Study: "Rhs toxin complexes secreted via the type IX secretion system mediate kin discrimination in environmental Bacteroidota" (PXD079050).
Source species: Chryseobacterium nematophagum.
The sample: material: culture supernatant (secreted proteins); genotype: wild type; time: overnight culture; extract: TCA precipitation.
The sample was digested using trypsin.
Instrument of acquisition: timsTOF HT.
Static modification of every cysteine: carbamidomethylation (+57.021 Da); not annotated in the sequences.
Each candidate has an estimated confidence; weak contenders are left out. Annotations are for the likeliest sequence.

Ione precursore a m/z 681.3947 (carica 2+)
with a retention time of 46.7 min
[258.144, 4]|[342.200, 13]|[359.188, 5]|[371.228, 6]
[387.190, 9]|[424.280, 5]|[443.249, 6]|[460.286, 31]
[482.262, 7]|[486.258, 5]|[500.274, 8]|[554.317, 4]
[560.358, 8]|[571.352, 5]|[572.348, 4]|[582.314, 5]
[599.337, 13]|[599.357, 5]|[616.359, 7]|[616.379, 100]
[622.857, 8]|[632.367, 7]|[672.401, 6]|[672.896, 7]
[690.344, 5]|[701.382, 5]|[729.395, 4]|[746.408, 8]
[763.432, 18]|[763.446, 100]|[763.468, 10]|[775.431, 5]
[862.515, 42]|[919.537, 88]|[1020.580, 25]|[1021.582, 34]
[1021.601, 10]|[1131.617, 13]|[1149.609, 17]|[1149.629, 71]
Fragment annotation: 460.286 -> y4, 616.379 -> y6 +GV, 763.446 -> y7 +F, 862.515 -> y8 +V, 919.537 -> y9 +G, 1020.580 -> y10 +T, 1149.629 -> y11 +E, 342.200 -> b3 +VLE, 443.249 -> b4 +T, 500.274 -> b5 +G, 599.337 -> b6 +V, 746.408 -> b7 +F, 599.357 -> y6-NH3, 1131.617 -> y11-H2O, 622.857 -> y12-H2O++, 482.262 -> b5-H2O, 258.144 -> internal TGV, 387.190 -> internal ETGV
Leading candidate: VLETGVFGVSVVR
P(correct): 99%
Mods: none
Molecular formula: C62H104N16O18
Calculated mass: 1360.7715 Da
Matched intensity: 75%
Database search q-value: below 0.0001
Observed mass: 1360.775 Da